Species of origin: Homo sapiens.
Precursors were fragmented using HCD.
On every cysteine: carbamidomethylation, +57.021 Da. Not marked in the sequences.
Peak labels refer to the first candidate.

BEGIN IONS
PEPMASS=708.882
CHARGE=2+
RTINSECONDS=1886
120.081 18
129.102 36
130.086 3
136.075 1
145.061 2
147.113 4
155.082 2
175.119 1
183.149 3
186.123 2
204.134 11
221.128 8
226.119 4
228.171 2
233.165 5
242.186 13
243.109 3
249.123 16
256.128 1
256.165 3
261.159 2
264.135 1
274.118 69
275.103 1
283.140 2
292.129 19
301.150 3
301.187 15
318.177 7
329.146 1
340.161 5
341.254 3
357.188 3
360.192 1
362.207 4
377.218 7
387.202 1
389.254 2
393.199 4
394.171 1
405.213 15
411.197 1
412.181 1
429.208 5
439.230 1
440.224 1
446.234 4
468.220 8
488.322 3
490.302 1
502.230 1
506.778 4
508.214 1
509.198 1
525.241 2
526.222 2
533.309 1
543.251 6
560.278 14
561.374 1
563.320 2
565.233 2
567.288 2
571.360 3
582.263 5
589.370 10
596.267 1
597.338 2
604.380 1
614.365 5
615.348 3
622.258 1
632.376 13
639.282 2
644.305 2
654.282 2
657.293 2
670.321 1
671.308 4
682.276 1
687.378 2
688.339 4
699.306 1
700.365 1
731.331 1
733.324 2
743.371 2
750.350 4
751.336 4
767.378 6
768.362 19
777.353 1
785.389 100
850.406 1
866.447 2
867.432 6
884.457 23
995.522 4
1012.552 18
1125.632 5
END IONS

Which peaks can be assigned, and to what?
120.081 is immonium F, 129.102 is y1-H2O, 130.086 is y1-NH3, 145.061 is b1, 147.113 is y1, 186.123 is y2-H2O, 204.134 is y2, 226.119 is internal PQ, 228.171 is internal KV, 233.165 is internal FI-CO, 242.186 is internal IK, 243.109 is internal QN, 261.159 is internal FI, 264.135 is a2, 274.118 is b2-H2O, 292.129 is b2, 301.150 is y3-NH3, 318.177 is y3, 340.161 is internal PQN, 341.254 is internal IKV, 377.218 is a3, 387.202 is b3-H2O, 389.254 is internal FIK, 393.199 is y7(2+), 405.213 is b3, 429.208 is y4-NH3, 439.230 is internal VPQN, 446.234 is y4, 468.220 is internal PQNQ, 488.322 is internal FIKV, 506.778 is y9(2+), 533.309 is b4, 543.251 is y5-NH3, 560.278 is y5, 563.320 is y10(2+), 582.263 is internal PQNQN, 604.380 is a5, 614.365 is b5-H2O, 615.348 is b5-NH3, 632.376 is b5, 639.282 is internal PQNQNG, 671.308 is y6-NH3, 688.339 is y6, 700.365 is prec-NH3(2+), 768.362 is y7-NH3, 785.389 is y7, 867.432 is y8-NH3, 884.457 is y8, 995.522 is y9-NH3, 1012.552 is y9, 1125.632 is y10

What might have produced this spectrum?
[Carbamyl]-TFIKVPQNQNGK
Estimated confidence: very high

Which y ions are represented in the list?
y1, y2, y3, y4, y5, y6, y7, y8, y9 and y10.

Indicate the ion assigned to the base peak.
Ion y7 is the peak at m/z 785.389: the last 7 residues (PQNQNGK), charge 1+.